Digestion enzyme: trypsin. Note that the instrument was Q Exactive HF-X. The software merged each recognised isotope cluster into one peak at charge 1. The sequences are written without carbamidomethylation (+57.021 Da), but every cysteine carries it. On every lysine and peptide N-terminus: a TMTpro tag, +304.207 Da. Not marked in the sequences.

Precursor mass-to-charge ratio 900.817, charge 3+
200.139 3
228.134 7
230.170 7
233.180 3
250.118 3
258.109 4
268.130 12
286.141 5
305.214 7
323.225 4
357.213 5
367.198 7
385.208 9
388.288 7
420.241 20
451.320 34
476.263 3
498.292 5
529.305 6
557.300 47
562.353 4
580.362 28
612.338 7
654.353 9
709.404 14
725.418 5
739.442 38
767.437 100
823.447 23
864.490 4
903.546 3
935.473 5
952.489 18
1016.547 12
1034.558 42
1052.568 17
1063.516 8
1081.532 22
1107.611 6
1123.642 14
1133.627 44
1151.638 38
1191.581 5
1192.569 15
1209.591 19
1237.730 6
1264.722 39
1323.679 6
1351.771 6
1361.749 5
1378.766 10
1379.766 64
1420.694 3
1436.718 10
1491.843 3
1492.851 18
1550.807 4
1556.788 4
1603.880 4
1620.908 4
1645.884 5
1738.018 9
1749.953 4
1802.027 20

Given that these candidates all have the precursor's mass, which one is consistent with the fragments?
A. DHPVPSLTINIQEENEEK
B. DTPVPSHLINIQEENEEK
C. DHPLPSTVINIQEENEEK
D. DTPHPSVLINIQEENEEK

Candidate C.

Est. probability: 99%
Fragment matches: y1 (451.32), y2 (580.36), y3 (709.40), y4 (823.45), y5 (952.49), y6 (1081.53), y7 (1209.59), y9 (1436.72), b1 (420.24), b2 (557.30), b3 (654.35), b4 (767.44), b5 (864.49), b6 2+ (476.26), b7 (1052.57), b8 (1151.64), b9 (1264.72), b10 (1378.77), b11 (1491.84), y2-H2O (562.35), y6-H2O (1063.52), y7-H2O (1191.58), y7-NH3 (1192.57), b7-H2O (1034.56), b8-H2O (1133.63), b10-NH3 (1361.75), a2 (529.31), a4 (739.44), a8 (1123.64), internal IN-CO (200.14), internal IN (228.13), internal QE (258.11), internal PST-H2O (268.13), internal PST (286.14), internal PSTV (385.21), internal PSTVI (498.29), internal PSTVIN (612.34), intact tag (305.21)